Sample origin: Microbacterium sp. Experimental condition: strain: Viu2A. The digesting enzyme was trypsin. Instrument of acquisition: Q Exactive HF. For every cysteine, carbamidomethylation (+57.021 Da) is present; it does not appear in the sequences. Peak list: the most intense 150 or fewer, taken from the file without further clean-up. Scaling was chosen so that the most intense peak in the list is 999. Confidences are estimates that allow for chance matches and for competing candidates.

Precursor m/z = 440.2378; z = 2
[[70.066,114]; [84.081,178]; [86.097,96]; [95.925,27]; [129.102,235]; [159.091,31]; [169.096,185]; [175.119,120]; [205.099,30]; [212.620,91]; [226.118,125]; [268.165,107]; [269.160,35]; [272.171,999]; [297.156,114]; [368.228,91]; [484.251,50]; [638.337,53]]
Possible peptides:
* AGPAVPDPR: 0.99
Elemental formula: C38H62N12O12 | Calculated mass: 878.4610 Da | Cleavages seen: 5 of 8 | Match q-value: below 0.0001 | Residues the ladder does not order: A1-P3, P6-D7
Fragment annotation:
mz,ion
272.171,y(2)
169.096,internal-PA
226.118,b(3)
175.119,y(1)
297.156,b(4)
70.066,immonium P
268.165,internal-PAV
484.251,y(4)
269.160,a(4)